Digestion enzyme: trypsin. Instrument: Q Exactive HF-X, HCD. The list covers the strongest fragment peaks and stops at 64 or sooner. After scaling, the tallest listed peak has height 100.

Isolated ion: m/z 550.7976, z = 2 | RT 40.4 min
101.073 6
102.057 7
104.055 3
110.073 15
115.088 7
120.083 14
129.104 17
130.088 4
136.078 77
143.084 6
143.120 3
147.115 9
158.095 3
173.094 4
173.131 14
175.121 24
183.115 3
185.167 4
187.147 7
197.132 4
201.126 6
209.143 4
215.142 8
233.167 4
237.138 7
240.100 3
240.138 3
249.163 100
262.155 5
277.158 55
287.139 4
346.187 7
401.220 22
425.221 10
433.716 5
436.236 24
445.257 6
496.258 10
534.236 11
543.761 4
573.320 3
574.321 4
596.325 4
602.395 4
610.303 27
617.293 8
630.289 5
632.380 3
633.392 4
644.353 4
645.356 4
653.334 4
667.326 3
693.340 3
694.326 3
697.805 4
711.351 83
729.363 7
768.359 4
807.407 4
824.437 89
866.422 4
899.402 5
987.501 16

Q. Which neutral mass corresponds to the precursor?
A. 1099.581 Da. Working: subtract the proton mass 1.00728 from the m/z, then multiply by 2.

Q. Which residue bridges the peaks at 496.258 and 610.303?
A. Observed difference: 114.045. Matching residue: asparagine (N). Residue mass: 114.043.

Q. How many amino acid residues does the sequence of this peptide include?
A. Its length is 9 residues.

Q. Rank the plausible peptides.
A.
* LYITNAYSR [99%]

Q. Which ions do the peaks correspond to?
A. {"175.121": "y1 +R", "262.155": "y2 +S", "425.221": "y3 +Y", "496.258": "y4 +A", "610.303": "y5 +N", "711.351": "y6 +T", "824.437": "y7 +I", "987.501": "y8 +Y", "277.158": "b2 +LY", "158.095": "y1-NH3", "693.340": "y6-H2O", "694.326": "y6-NH3", "807.407": "y7-NH3", "249.163": "a2", "187.147": "internal-IT-CO", "197.132": "internal-IT-H2O", "215.142": "internal-IT", "287.139": "internal-TNA", "136.078": "imm(Y)"}
Likely also present: KALYVGIEQAQVGNR, 3+, precursor 549.32. Ions: y3 346.187, y4 445.257, y5 573.320, b6 632.380, y6 644.353